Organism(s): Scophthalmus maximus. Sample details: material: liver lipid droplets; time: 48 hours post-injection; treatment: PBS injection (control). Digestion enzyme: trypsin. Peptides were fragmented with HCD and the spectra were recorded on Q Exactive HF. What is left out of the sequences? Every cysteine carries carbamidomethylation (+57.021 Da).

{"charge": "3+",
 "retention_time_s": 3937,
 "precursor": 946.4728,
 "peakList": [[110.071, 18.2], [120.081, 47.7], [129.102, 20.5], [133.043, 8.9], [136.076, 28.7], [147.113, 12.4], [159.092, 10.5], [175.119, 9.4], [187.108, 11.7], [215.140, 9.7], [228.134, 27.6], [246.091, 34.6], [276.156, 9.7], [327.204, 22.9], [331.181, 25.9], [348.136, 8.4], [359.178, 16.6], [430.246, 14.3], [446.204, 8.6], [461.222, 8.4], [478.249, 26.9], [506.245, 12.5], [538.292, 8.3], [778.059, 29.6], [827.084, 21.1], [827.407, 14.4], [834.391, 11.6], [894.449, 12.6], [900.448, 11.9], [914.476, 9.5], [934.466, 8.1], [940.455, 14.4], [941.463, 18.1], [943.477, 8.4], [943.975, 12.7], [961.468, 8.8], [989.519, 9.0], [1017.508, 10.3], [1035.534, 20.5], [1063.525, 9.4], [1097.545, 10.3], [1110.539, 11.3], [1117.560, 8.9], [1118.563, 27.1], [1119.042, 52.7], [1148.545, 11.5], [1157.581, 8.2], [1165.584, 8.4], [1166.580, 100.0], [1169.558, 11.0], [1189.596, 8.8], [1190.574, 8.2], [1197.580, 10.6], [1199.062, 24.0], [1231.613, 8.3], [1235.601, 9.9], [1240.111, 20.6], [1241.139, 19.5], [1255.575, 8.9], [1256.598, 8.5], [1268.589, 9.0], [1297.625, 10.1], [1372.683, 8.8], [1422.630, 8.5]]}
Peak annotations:
ion	m/z
y1	147.113
y2	276.156
y4	538.292
y9	1035.534
y11	1235.601
y12	1372.683
y16²⁺	894.449
y17²⁺	943.975
y18²⁺	1017.508
y21²⁺	1166.580
y22²⁺	1240.111
b3	246.091
b4	359.178
b5	506.245
y1-H2O	129.102
y21-H2O²⁺	1157.581
y22-NH3²⁺	1231.613
b18-H2O²⁺	941.463
a4	331.181
a5	478.249
precursor-H2O³⁺	940.455
internal VS	187.108
internal NL	228.134
internal FPSN	446.204
imm(H)	110.071
imm(F)	120.081
imm(Y)	136.076
Match: GMGLFPSNFVSTNLHAEPETVAYVEK
Assignment confidence: very likely
Other contenders: n/a
Calculated monoisotopic mass: 2836.3742 Da | Matched intensity: 53% | Bond coverage: 12 of 25 | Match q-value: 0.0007 | Neutral mass: 2836.397 Da | Order not fixed by the main ion series: G1-G3, P6-N8, S11-L14, A16-E17, P18-A22, Y23-V24